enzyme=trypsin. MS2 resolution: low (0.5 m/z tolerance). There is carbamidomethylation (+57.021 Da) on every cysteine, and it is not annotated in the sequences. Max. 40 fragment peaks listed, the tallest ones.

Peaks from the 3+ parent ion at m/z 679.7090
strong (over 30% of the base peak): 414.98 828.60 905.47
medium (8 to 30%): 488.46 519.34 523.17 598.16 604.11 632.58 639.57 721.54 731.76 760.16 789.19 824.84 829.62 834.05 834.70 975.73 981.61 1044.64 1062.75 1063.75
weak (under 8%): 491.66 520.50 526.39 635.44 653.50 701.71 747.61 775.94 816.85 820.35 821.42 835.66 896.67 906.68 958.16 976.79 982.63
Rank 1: EVPAFIYELFPVLLQMK, probability 0.99
Formula: C100H153N19O24S
Error: -0.2 ppm
Intensity explained: 72%
Backbone bonds with an ion: 9 of 16
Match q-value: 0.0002
Order taken from the database: E1-V2, P3-A4, I6-L9, Q15-K17
Fragment matches: 519.34 -> y4; 632.58 -> y5; 731.76 -> y6; 828.60 -> y7; 414.98 -> y7^2; 975.73 -> y8; 488.46 -> y8^2; 747.61 -> y12^2; 821.42 -> y13^2; 905.47 -> y15^2; 1062.75 -> b9; 760.16 -> b13^2; 816.85 -> b14^2; 526.39 -> b5-H2O; 639.57 -> b6-H2O; 1044.64 -> b9-H2O; 523.17 -> b9-H2O^2; 520.50 -> y4 M+1; 829.62 -> y7 M+1; 976.79 -> y8 M+1; 1063.75 -> b9 M+1